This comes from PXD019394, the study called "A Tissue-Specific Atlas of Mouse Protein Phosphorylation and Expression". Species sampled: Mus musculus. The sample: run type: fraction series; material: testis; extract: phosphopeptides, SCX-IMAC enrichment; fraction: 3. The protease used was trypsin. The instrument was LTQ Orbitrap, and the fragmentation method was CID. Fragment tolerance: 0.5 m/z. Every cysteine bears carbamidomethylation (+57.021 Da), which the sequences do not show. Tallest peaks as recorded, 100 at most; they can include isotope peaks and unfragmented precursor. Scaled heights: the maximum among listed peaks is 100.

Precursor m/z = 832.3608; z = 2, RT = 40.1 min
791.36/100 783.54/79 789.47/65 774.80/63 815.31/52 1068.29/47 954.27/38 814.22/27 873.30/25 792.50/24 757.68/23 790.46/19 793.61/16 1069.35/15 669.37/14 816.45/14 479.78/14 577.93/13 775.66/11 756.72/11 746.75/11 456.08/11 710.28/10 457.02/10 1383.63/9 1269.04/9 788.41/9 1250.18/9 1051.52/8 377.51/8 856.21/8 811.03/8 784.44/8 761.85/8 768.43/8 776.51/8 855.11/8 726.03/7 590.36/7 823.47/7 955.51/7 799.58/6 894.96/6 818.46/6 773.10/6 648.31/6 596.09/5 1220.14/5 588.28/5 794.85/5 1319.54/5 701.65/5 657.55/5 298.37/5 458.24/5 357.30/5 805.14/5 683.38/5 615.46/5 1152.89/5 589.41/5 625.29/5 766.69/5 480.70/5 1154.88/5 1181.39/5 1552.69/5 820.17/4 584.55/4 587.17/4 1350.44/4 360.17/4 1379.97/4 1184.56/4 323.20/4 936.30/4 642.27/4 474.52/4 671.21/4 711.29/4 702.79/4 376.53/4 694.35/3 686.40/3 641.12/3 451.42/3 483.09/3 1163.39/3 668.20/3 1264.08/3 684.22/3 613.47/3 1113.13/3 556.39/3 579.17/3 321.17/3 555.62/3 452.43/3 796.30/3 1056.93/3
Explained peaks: 694.35 is y6 | 791.36 is y7 +P | 954.27 is y8 +Y | 1068.29 is y9 +N | 1383.63 is y12 +DSI | 483.09 is b4 | 710.28 is b6 +IN | 873.30 is b7 +Y | 360.17 is y3-NH3 | 1051.52 is y9-NH3 | 856.21 is b7-NH3 | 783.54 is parent-H3PO4(2+) | 711.29 is b6 iso1 | 792.50 is y7 iso1 | 1069.35 is y9 iso1
Candidate: S[Phospho]LDSINYPSETETK
Estimated confidence: 0.90
Close rivals: SLDS[Phospho]INYPSETETK [0.10]
Positional isomers that this scan does not fully resolve.
Mods: phosphorylation on S1 | Precursor error: +2.7 ppm | Bonds covered: 6 of 13 | Taxon: Mus musculus | Neutral mass: 1662.707 Da | Order taken from the database: S1-L2, D3-S4, S9-K14